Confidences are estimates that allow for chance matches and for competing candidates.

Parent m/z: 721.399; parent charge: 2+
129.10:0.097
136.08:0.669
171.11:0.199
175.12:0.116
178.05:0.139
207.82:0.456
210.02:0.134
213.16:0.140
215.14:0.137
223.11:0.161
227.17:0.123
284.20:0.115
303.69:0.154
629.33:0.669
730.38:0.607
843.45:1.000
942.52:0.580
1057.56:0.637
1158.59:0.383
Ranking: {"IGLTDVLTPDELR": "99%"}
Modified residues: none; Theoretical neutral mass: 1440.7824 Da; Intensity explained: 70%; Bonds covered: 8 of 12; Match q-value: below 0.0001; Taxon: Amycolatopsis mediterranei; Stretches of unproven order: I1-G2, P9-L12
Peak annotations:
171.11,b2
175.12,y1
213.16,int(VL)
215.14,int(LT)
284.20,b3
629.33,y5
730.38,y6
843.45,y7
942.52,y8
1057.56,y9
1158.59,y10

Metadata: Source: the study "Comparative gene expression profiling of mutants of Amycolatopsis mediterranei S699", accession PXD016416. The specimen is from Amycolatopsis mediterranei S699. The sample: material: cells. Enzymatic digestion was performed using trypsin. Instrument: Q Exactive.